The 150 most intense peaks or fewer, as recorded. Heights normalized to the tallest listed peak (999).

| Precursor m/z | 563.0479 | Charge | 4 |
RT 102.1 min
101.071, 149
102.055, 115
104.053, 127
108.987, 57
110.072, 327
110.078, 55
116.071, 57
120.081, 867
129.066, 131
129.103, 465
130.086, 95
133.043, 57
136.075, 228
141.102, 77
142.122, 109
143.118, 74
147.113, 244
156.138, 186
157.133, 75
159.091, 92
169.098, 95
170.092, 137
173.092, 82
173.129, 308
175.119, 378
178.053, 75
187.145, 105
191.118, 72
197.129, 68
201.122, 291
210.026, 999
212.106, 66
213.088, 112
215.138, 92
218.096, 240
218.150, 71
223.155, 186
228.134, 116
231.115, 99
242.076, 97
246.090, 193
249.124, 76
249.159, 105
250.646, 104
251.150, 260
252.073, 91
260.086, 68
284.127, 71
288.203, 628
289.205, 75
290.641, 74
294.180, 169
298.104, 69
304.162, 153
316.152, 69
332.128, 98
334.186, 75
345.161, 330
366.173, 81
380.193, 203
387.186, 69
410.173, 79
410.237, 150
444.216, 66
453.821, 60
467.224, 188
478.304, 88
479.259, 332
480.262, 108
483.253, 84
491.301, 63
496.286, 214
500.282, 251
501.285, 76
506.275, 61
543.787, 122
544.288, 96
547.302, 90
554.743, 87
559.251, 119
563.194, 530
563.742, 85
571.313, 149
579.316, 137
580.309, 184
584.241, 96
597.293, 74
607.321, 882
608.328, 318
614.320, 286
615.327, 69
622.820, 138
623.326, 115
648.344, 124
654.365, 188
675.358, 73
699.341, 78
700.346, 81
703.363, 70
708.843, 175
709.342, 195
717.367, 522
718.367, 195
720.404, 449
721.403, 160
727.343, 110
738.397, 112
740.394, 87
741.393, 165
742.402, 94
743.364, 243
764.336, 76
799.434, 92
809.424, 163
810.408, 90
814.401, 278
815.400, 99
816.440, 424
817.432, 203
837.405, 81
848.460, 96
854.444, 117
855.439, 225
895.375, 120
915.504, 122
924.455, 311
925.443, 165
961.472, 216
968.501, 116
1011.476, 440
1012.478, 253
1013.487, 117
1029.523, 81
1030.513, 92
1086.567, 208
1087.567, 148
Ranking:
#1 HIEVQILGDSAGNVVHLYER 0.99
Modifications: none | Chemical formula: C99H157N29O31 | Error: +1.1 ppm | Explained intensity: 32% | Cleavages seen: 15 of 19 | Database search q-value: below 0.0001 | Stretches of unproven order: H1-I2, G8-D9, S10-A11, G12-N13
Matched peaks:
y1 175.119
y2 304.162
y3 467.224
y4 580.309
y5 717.367
y6 816.440
y7 915.504
y9 1086.567
y9²⁺ 543.787
y11²⁺ 622.820
y13²⁺ 708.843
b2 251.150
b3 380.193
b4 479.259
b5 607.321
b6 720.404
y5-NH3 700.346
y8-H2O²⁺ 506.275
b19-NH3²⁺ 1029.523
a2 223.155
internal GDS-H2O 242.076
internal GDS 260.086
immonium Q 101.071
immonium E 102.055
immonium H 110.072
immonium Y 136.075
b4 13C 480.262
y9²⁺ 13C 544.288
b5 13C 608.328
y11²⁺ 13C 623.326
y13²⁺ 13C 709.342
y5 13C 718.367
b6 13C 721.403
y9 13C 1087.567

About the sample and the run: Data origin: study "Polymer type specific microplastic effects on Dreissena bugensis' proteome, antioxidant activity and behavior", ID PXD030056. Origin (species): Dreissena rostriformis bugensis. Experimental condition: material: digestive gland. Proteolytic enzyme: trypsin. Tandem mass spectra were obtained on Q Exactive HF-X.